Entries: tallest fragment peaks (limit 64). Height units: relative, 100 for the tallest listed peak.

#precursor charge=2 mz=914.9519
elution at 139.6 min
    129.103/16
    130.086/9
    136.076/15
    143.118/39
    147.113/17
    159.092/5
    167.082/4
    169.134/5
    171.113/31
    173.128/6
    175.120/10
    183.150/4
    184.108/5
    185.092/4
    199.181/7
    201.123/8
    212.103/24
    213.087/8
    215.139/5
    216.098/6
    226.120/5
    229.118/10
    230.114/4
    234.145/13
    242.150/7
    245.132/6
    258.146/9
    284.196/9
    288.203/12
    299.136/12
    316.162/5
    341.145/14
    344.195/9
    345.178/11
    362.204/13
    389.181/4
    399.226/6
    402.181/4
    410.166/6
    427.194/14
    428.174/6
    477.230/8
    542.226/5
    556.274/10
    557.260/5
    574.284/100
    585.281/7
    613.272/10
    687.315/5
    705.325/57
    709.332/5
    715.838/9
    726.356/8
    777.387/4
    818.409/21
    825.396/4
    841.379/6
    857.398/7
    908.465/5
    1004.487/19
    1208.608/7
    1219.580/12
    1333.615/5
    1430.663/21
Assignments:
  147.113 y1
  234.145 y2
  362.204 y3
  477.230 y4
  574.284 y5
  705.325 y6
  818.409 y7
  1004.487 y8
  1219.580 y10
  1333.615 y11
  1430.663 y12
  715.838 y12++
  171.113 b2
  284.196 b3
  399.226 b4
  129.103 y1-H2O
  130.086 y1-NH3
  344.195 y3-H2O
  345.178 y3-NH3
  556.274 y5-H2O
  557.260 y5-NH3
  687.315 y6-H2O
  143.118 a2
  184.108 int. PN-CO
  185.092 int. DP-CO
  201.123 int. LD-CO
  212.103 int. PN
  213.087 int. DP
  216.098 int. SQ
  229.118 int. LD
  245.132 int. IM
  299.136 int. PNS
  341.145 int. PDQ
  402.181 int. SQW
  427.194 int. PNSQ
  613.272 int. PNSQW
  726.356 int. PNSQWI
  159.092 imm W
Possible identities:
1) GLLDPNSQWIMPDQSK [99%]
Theoretical neutral mass: 1827.8825 Da; Precursor error: +3.7 ppm; Share of listed intensity explained: 78%; Cleavages seen: 13 of 15; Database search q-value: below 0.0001; Precursor neutral mass: 1827.889 Da; Residues whose order the peaks leave open: G1-L2, S7-Q8

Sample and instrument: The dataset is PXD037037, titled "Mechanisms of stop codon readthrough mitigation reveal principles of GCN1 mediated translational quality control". The study covers Caenorhabditis elegans and Homo sapiens. The digesting enzyme was trypsin. How were the spectra acquired? On Q Exactive HF, using HCD.